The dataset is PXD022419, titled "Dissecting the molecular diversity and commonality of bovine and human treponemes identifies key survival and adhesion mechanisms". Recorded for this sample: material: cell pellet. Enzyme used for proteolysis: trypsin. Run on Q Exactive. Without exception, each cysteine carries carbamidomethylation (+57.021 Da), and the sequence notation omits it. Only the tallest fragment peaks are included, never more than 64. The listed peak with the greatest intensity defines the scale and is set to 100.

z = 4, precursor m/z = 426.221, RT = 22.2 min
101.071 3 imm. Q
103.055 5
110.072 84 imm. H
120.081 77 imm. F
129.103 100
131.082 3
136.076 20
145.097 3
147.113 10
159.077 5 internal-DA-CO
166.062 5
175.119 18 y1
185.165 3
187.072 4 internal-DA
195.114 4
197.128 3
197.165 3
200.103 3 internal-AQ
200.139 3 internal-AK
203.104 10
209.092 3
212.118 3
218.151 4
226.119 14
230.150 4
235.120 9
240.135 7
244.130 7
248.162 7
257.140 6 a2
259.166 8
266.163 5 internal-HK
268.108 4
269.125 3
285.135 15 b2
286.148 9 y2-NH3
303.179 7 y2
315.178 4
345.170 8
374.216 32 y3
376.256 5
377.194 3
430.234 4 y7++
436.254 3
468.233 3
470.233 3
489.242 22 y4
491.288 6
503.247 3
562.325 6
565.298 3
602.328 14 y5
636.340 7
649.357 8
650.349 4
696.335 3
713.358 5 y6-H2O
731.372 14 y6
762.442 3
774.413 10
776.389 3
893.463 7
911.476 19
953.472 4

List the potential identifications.
FHKEETAKELDAQR (0.99)

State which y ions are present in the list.
y1, y2, y3, y4, y5, y6 and y7.